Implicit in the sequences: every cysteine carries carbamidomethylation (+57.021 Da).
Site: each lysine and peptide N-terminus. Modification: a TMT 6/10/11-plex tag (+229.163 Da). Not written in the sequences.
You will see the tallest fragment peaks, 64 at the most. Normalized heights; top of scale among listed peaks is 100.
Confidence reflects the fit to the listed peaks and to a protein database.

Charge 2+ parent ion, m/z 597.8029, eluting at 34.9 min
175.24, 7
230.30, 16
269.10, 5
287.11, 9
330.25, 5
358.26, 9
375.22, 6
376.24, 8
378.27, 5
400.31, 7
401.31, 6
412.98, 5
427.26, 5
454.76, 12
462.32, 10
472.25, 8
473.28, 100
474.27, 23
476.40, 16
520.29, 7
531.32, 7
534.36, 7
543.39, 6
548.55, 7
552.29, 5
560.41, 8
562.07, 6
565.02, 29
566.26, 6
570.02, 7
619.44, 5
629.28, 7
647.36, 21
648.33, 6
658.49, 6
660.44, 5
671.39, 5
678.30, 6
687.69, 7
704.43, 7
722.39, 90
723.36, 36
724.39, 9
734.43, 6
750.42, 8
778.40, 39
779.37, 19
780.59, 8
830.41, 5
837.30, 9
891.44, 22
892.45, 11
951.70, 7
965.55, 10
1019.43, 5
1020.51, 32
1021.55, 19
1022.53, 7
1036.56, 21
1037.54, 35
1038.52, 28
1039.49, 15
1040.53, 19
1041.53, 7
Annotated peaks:
  175.24 y1 +R
  722.39 y6
  837.30 y7 +D
  454.76 y8++ +A
  358.26 b2 +GA
  473.28 b3 +D
  560.41 b4 +S
  647.36 b5 +S
  778.40 b6 +M
  891.44 b7 +L
  1020.51 b8 +E
  400.31 y3-NH3
  531.32 y4-NH3
  704.43 y6-H2O
  629.28 b5-H2O
  330.25 a2
  750.42 a6
  287.11 b1 or y2-NH3
  474.27 b3 isotope
  648.33 b5 isotope
  723.36 y6 isotope
  779.37 b6 isotope
  892.45 b7 isotope
  1021.55 b8 isotope
Hits:
* GADSSMLER (99%)
Formula: C45[13C]4H84N13[15N]O18S; Calculated monoisotopic mass: 1193.5913 Da; Precursor mass error: -0.1 ppm; Explained intensity: 57%; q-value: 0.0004; From protein: Phospholipid-transporting ATPase (PECAL_5P22250, A0A8J2T0X8); Protein positions: 636-644

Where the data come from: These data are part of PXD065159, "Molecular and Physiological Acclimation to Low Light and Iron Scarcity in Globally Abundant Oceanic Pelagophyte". The specimen is from Pelagomonas calceolata. Sample conditions: strain: CCMP1756; material: cells; medium: Aquil synthetic seawater; mixed conditions: iron replete, deplete and resupply at high and low light, day and night, plus pooled reference; fraction: 9. Digested with trypsin. The mass spectrometer used was LTQ Orbitrap Velos, with CID as the fragmentation method. Fragment masses are of low resolution, good to about 0.5 m/z.